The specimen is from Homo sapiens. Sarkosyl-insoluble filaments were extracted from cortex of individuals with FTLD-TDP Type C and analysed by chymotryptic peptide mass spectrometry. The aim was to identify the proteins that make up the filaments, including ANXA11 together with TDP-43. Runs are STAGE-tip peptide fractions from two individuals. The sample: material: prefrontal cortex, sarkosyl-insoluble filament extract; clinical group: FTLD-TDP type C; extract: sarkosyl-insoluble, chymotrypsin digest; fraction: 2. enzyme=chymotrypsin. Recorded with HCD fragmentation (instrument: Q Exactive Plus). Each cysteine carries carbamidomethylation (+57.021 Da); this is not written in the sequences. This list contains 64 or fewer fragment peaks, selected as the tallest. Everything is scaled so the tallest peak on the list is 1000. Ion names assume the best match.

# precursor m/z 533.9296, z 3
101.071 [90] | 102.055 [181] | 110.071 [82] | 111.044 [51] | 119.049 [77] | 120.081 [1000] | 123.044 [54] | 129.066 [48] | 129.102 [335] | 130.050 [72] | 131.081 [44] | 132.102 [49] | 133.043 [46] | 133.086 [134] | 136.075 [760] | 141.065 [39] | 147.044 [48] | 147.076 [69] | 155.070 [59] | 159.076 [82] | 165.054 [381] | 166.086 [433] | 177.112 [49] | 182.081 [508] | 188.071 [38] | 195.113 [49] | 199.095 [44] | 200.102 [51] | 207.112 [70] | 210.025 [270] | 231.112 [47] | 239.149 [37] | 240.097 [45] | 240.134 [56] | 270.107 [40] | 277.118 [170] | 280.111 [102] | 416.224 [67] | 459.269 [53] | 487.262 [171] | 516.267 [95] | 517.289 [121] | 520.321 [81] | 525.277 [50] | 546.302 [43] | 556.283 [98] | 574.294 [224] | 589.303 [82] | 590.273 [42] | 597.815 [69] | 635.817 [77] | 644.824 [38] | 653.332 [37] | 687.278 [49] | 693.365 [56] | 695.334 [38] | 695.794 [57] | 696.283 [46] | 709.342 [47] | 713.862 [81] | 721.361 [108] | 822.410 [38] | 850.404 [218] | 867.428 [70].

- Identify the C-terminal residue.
  The residue is phenylalanine (F).

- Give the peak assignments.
  imm(Q) = 101.071, imm(E) = 102.055, imm(F) = 120.081, y1 = 166.086, b4-17^2+ = 200.102, y2-18 = 277.118, b4 = 416.224, a5 = 459.269, b5 = 487.262, b10-18^2+ = 516.267, a6 = 546.302, b6-18 = 556.283, b6 = 574.294, b11^2+ = 589.303, b12^2+ = 653.332, a7 = 693.365, b13-17^2+ = 709.342, b7 = 721.361, a8 = 822.410, b8 = 850.404

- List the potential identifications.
  * RTTGASFEKAQQEF (prob. 0.99)